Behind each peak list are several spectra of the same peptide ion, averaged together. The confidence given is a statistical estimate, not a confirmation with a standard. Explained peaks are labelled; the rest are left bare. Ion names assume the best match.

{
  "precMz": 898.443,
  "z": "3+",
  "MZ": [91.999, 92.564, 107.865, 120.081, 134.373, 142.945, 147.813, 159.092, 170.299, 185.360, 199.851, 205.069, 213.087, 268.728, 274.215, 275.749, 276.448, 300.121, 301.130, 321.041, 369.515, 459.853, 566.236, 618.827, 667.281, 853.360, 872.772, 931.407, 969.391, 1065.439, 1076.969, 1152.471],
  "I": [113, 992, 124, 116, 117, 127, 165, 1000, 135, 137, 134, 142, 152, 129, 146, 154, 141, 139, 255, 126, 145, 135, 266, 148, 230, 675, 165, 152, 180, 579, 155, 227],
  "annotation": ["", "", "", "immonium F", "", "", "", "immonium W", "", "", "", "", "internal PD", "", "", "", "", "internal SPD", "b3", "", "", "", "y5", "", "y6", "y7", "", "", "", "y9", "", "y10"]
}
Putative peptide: GGWATAFKAPSLLQLSPDWTSNSCR
Certainty: 90%
PTMs: none
Matched intensity: 48%
Bond coverage: 6 of 24
From protein: Colicin I receptor (cirA, P17315)
Location: 412-436
Protein's organism: Escherichia coli

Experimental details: Species sampled: Escherichia coli. How were the ions fragmented? By HCD.